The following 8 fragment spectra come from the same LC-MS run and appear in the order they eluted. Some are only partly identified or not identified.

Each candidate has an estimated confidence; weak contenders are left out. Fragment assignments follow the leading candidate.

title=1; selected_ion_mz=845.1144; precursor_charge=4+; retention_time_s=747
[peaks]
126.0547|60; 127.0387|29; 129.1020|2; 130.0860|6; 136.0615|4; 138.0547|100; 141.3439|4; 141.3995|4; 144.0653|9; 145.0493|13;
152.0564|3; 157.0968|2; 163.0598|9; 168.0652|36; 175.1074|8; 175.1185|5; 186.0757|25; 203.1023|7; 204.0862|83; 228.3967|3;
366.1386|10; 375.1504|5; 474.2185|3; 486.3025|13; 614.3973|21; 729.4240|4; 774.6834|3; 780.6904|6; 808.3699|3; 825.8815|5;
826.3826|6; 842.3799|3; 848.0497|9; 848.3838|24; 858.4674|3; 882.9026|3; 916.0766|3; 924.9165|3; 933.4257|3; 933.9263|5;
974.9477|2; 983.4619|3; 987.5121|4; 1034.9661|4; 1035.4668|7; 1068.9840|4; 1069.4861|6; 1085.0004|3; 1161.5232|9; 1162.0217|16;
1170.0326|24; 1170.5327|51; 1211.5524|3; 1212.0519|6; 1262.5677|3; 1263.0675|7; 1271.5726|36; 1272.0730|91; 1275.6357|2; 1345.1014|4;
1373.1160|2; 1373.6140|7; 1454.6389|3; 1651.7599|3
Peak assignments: 175.1185 (y1 +R); 486.3025 (y4 +PIT); 614.3973 (y5 +K); 729.4240 (y6 +D); 858.4674 (y7 +E); 987.5121 (y8 +E); 1275.6357 (y10 +C(cam)K); 825.8815 (y14^2+); 882.9026 (y15^2+ +N); 933.4257 (y16^2+ +T); 1068.9840 (y19^2+ +GDV); 203.1023 (b2 +TT); 375.1504 (b4 +GD); 474.2185 (b5 +V); 924.9165 (y16-NH3^2+); 175.1074 (a2); 138.0547 (ox HexNAc fragment); 144.0653 (ox HexNAc fragment); 168.0652 (ox HexNAc-2H2O); 186.0757 (ox HexNAc-H2O); 204.0862 (ox HexNAc); 366.1386 (ox HexHexNAc); 848.0497 (Y1^3+); 1170.0326 (Y0^2+); 1271.5726 (Y1^2+); 1373.1160 (Y2^2+); 826.3826 (y14^2+ M+1); 848.3838 (Y1^3+ M+1); 933.9263 (y16^2+ M+1); 1069.4861 (y19^2+ M+1); 1170.5327 (Y0^2+ M+1); 1272.0730 (Y1^2+ M+1); 1373.6140 (Y2^2+ M+1)
Call: TTGDVTNGSC(cam)AC(cam)KEEDKPITR with an N-glycan of about 1038 Da, composition not settled (prob. 90%)

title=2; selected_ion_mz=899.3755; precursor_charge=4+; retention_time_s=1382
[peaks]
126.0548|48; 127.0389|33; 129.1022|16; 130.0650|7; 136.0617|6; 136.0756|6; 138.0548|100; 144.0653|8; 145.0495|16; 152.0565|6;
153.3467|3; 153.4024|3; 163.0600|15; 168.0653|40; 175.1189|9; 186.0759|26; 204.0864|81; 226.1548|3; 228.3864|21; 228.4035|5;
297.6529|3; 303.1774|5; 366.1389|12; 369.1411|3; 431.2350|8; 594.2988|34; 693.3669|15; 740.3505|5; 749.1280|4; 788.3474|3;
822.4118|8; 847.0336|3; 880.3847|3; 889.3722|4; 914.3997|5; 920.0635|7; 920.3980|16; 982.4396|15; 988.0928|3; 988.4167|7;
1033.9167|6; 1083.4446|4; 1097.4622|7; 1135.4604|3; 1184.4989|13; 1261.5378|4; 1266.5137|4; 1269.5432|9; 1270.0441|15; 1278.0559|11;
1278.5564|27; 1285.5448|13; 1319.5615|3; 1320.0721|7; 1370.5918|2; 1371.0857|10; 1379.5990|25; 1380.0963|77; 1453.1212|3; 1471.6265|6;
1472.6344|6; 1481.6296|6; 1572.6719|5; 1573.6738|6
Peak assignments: 175.1189 (y1 +R); 303.1774 (y2 +Q); 431.2350 (y3 +Q); 594.2988 (y4 +Y); 297.6529 (y4^2+); 693.3669 (y5 +V); 822.4118 (y6 +E); 982.4396 (y7 +C(cam)); 1097.4622 (y8 +D); 1184.4989 (y9 +S); 1285.5448 (y10 +T); 1471.6265 (y11 +W); 1572.6719 (y12 +T); 740.3505 (b6); 1573.6738 (b13); 138.0548 (ox HexNAc fragment); 144.0653 (ox HexNAc fragment); 168.0653 (ox HexNAc-2H2O); 186.0759 (ox HexNAc-H2O); 204.0864 (ox HexNAc); 366.1389 (ox HexHexNAc); 920.0635 (Y1^3+); 1278.0559 (Y0^2+); 1379.5990 (Y1^2+); 136.0756 (Y immonium); 920.3980 (Y1^3+ M+1); 1278.5564 (Y0^2+ M+1); 1380.0963 (Y1^2+ M+1); 1472.6344 (y11 M+1)
Call: KVC(cam)TNHNETWTSDC(cam)EVYQQR carrying about 1038 Da of N-glycan of unsettled composition, taking the precursor as the M+1 isotope peak (prob. 90%)

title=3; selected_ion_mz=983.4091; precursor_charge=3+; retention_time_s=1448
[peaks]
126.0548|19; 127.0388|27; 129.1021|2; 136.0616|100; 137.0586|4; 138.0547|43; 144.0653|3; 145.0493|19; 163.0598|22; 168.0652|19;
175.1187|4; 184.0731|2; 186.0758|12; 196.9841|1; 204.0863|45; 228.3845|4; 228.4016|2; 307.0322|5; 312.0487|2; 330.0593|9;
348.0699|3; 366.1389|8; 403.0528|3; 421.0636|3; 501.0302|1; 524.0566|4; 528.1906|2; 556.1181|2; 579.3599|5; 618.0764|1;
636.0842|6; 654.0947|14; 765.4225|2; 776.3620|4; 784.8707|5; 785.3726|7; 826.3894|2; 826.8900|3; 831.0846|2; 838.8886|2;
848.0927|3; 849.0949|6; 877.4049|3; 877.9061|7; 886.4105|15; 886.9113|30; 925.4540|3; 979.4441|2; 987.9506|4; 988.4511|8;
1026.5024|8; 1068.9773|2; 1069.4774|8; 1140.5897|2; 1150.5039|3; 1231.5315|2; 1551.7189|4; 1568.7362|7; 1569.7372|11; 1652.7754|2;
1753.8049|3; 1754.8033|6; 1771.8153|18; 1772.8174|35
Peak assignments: 175.1187 (y1 +R); 579.3599 (y4 +YIK); 765.4225 (y6 +AD); 925.4540 (y7 +C(cam)); 1026.5024 (y8 +T); 138.0547 (ox HexNAc fragment); 144.0653 (ox HexNAc fragment); 168.0652 (ox HexNAc-2H2O); 186.0758 (ox HexNAc-H2O); 204.0863 (ox HexNAc); 366.1389 (ox HexHexNAc); 528.1906 (ox Hex2HexNAc); 784.8707 (Y0^2+); 886.4105 (Y1^2+); 987.9506 (Y2^2+); 1068.9773 (Y3^2+); 1568.7362 (Y0); 1771.8153 (Y1); 785.3726 (Y0^2+ M+1); 886.9113 (Y1^2+ M+1); 988.4511 (Y2^2+ M+1); 1069.4774 (Y3^2+ M+1); 1569.7372 (Y0 M+1); 1772.8174 (Y1 M+1)
Call: EGEN(HexNAc2Hex6)ITC(cam)ADYIKR via the M+1 peak (prob. 90%)

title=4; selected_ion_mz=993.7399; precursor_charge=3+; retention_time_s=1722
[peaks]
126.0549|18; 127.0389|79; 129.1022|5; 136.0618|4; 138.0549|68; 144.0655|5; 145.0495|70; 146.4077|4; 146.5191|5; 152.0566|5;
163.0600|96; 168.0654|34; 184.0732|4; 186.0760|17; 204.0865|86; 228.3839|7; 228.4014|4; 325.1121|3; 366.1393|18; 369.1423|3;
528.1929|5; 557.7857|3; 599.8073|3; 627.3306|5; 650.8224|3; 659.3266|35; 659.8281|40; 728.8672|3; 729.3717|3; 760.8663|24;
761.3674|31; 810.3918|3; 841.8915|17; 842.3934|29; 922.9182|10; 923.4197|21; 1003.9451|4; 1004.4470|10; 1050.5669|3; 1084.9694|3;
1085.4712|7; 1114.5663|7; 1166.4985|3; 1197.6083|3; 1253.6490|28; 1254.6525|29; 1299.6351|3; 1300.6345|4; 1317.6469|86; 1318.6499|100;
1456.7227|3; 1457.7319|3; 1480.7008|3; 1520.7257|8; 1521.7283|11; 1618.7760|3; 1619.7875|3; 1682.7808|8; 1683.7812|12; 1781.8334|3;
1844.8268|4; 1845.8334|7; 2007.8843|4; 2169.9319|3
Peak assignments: nothing assigned
Call: unidentified

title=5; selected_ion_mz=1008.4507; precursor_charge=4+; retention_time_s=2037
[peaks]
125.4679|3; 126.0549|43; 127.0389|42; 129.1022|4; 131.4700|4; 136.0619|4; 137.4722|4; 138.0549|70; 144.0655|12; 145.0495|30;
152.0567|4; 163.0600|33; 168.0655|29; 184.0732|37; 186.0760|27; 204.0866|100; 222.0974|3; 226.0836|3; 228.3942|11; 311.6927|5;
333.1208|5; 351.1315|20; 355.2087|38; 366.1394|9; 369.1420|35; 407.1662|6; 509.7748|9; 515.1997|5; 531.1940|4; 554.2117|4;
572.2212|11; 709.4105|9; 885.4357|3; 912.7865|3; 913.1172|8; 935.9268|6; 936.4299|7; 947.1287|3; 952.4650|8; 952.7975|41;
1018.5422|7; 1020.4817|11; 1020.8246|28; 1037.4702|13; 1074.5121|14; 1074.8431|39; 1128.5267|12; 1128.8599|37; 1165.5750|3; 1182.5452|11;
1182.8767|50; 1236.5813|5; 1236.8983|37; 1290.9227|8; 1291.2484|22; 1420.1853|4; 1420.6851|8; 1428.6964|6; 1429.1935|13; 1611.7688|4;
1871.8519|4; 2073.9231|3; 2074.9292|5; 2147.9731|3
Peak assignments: nothing assigned
Call: unidentified

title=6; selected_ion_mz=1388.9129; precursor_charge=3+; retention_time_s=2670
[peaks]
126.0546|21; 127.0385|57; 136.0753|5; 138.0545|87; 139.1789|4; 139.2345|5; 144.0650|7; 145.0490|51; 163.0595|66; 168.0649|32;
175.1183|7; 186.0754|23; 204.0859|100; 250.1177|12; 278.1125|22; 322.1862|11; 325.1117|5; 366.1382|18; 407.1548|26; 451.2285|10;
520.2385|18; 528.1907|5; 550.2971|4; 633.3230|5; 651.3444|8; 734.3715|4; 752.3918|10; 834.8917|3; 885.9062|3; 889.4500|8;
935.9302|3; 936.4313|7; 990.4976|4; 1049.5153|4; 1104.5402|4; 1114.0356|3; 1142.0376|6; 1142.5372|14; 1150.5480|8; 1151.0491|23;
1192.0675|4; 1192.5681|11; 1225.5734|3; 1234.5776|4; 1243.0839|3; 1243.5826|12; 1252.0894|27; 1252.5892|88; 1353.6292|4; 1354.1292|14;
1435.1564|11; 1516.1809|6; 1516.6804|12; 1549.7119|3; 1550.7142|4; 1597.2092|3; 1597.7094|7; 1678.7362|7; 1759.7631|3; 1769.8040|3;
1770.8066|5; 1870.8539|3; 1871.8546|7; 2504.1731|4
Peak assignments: 175.1183 (y1 +R); 322.1862 (y2 +F); 451.2285 (y3 +E); 550.2971 (y4 +V); 651.3444 (y5 +T); 752.3918 (y6 +T); 889.4500 (y7 +H); 990.4976 (y8 +T); 1104.5402 (y9 +N); 278.1125 (b2 +NY); 407.1548 (b3 +E); 520.2385 (b4 +L); 633.3230 (b5 +I); 734.3715 (b6 +T); 1549.7119 (y13-NH3); 250.1177 (a2); 138.0545 (ox HexNAc fragment); 144.0650 (ox HexNAc fragment); 168.0649 (ox HexNAc-2H2O); 186.0754 (ox HexNAc-H2O); 204.0859 (ox HexNAc); 366.1382 (ox HexHexNAc); 528.1907 (ox Hex2HexNAc); 1150.5480 (Y0^2+); 1252.0894 (Y1^2+); 1353.6292 (Y2^2+); 136.0753 (Y immonium); 1550.7142 (y13-NH3 M+1)
Call: NYELITGYQN(HexNAc2Hex9)NTHTTVEFR (prob. 90%)

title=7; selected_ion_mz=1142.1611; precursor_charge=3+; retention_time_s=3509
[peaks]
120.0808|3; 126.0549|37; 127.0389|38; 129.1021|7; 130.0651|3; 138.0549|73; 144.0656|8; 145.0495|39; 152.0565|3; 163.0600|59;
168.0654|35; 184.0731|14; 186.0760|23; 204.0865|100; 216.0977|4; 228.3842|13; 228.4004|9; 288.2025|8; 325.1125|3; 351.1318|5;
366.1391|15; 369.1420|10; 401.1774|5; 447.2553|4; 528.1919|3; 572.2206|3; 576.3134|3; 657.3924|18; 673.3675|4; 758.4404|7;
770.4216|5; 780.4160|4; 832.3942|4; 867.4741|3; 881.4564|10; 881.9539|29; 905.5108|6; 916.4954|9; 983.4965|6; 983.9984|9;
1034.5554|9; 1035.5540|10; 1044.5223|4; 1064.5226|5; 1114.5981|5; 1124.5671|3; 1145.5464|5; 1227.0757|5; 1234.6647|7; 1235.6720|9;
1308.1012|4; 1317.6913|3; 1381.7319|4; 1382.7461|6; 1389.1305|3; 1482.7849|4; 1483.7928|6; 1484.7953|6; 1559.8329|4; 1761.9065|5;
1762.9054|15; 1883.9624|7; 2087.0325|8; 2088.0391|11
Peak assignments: nothing assigned
Call: unassigned

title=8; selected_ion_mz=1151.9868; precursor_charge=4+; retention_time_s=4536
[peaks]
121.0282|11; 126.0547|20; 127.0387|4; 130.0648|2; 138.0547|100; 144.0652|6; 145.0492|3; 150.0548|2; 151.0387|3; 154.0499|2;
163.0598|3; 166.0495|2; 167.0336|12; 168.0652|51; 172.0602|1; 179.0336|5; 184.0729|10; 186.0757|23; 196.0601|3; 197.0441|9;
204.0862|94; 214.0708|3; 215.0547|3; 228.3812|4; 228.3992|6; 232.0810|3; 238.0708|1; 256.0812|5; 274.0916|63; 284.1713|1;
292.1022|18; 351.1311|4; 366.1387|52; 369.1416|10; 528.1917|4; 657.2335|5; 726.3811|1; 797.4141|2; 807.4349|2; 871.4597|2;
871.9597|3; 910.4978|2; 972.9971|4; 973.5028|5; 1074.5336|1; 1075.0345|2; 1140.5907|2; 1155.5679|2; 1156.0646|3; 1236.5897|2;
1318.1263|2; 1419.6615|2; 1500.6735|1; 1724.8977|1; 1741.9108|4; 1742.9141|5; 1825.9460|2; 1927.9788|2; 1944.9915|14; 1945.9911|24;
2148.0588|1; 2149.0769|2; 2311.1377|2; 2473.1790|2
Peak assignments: 284.1713 (y2 +HK); 726.3811 (y6); 797.4141 (y7 +A); 910.4978 (y8 +L); 1140.5907 (y10 +TE); 138.0547 (ox HexNAc fragment); 144.0652 (ox HexNAc fragment); 168.0652 (ox HexNAc-2H2O); 186.0757 (ox HexNAc-H2O); 204.0862 (ox HexNAc); 274.0916 (ox NeuAc-H2O); 292.1022 (ox NeuAc); 366.1387 (ox HexHexNAc); 528.1917 (ox Hex2HexNAc); 657.2335 (ox HexHexNAcNeuAc); 871.4597 (Y0^2+); 972.9971 (Y1^2+); 1074.5336 (Y2^2+); 1155.5679 (Y3^2+); 1236.5897 (Y4^2+); 1741.9108 (Y0); 1944.9915 (Y1); 2148.0588 (Y2); 871.9597 (Y0^2+ M+1); 973.5028 (Y1^2+ M+1); 1075.0345 (Y2^2+ M+1); 1156.0646 (Y3^2+ M+1); 1742.9141 (Y0 M+1); 1945.9911 (Y1 M+1); 2149.0769 (Y2 M+1)
Call: GLGFN(HexNAc5Hex6NeuAc3)LTELAEAEIHK via the M+2 peak (prob. 90%)

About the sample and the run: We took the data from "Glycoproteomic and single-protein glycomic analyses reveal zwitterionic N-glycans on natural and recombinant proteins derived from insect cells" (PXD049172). Organisms in this study: Spodoptera frugiperda and Trichoplusia ni. Experimental condition: strain: Sf9; material: whole cell lysate; medium: IPL-41 medium without additives; time: 4 days; extract: tryptic glycopeptides, IP-HILIC enriched; fraction: IP-HILIC fraction 35. The enzyme used for digestion was trypsin. Acquired on Orbitrap Exploris 480.